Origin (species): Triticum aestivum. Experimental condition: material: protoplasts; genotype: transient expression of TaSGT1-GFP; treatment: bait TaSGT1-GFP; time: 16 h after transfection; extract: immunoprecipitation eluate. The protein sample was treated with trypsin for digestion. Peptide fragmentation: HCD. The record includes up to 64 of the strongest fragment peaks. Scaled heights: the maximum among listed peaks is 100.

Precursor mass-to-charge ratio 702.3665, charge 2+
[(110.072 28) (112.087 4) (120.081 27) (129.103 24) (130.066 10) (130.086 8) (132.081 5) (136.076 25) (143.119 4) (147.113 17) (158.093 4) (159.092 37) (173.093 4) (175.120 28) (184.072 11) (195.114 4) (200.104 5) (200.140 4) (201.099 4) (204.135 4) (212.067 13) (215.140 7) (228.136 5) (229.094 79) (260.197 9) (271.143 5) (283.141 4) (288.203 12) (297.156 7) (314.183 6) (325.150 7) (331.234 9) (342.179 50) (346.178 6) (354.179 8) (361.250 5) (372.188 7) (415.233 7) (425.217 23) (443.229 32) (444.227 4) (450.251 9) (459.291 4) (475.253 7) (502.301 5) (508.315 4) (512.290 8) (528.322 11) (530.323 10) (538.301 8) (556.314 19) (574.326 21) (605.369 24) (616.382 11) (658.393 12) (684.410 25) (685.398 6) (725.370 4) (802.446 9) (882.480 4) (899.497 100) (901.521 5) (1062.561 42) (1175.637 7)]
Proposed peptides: {"NNIYPGEGTGLLR": "very likely"}
Mods: none
Elemental formula: C61H98N18O20
Matched intensity: 46%
Bonds covered: 7 of 12
Precursor neutral mass: 1402.718 Da
Stretches of unproven order: G6-E7, G8-L11
Annotation: 899.497 y9+, 229.094 b2+, 342.179 b3+, 1062.561 y10+, 175.120 y1+, 136.076 Y immonium, 212.067 b2-NH3+, 288.203 y2+, 616.382 y6+, 450.251 y9++, 802.446 y8+, 325.150 b3-NH3+, 1175.637 y11+, 314.183 a3+, 228.136 internal NI, 882.480 y9-NH3+, 201.099 a2+, 158.093 y1-NH3+, 200.140 internal NI-CO, 112.087 R-NH3 immonium